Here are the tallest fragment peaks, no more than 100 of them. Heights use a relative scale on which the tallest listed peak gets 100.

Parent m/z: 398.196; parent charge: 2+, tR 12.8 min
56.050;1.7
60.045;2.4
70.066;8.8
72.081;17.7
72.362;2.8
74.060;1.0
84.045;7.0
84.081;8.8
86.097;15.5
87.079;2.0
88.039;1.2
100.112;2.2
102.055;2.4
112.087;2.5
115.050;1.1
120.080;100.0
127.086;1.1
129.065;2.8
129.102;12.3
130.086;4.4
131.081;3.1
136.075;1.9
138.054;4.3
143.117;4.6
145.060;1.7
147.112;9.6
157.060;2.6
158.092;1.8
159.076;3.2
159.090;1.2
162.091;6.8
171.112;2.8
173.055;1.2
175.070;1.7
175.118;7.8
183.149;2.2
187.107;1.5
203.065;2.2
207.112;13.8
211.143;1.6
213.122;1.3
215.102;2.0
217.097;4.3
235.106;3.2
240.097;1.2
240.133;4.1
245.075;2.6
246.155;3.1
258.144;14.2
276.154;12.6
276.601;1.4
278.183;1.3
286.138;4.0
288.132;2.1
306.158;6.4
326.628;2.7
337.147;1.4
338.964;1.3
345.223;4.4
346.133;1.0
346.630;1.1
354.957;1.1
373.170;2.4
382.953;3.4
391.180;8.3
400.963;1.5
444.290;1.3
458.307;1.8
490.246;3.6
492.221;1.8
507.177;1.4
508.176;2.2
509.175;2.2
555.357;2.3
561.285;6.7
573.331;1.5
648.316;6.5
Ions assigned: immonium S 60.05 | immonium V 72.08 | immonium E-H2O 84.05 | immonium K-NH3 84.08 | immonium D 88.04 | immonium E 102.06 | immonium F 120.08 | y1-H2O 129.10 | y1-NH3 130.09 | SA-CO internal 131.08 | AV-CO internal 143.12 | y1 147.11 | SA internal 159.08 | AV internal 171.11 | VD-CO internal 187.11 | a2 207.11 | VD internal 215.10 | b2-H2O 217.10 | b2 235.11 | DE internal 245.08 | y2-H2O 258.14 | y2 276.15 | AVD internal 286.14 | b3-H2O 288.13 | y3-H2O 373.17 | y3 391.18 | y4 490.25 | y5 561.29 | y6 648.32
Suggested sequence: FSAVDEK
Confidence in the match: very high
Formula: C35H54N8O13 | Monoisotopic mass: 794.3810 Da | Intensity explained: 67% | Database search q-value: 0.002 | From protein: ADP/GDP-polyphosphate phosphotransferase (NITMOv2_3951, A0A0K2GHC4) | Location: 251-257

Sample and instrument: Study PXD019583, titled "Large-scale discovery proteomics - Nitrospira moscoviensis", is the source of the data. Organism(s): Nitrospira moscoviensis. Conditions of this sample: run type: fraction series; strain: M-1; genome: NZ_CP011801.1; material: cells; medium: NOB mineral salts medium with nitrite; setting: membrane bioreactor, steady state; extract: soluble protein fraction, high pH reversed-phase fractionated; fraction: high pH fraction 1. Digestion protease: trypsin. Acquisition was done on Q Exactive.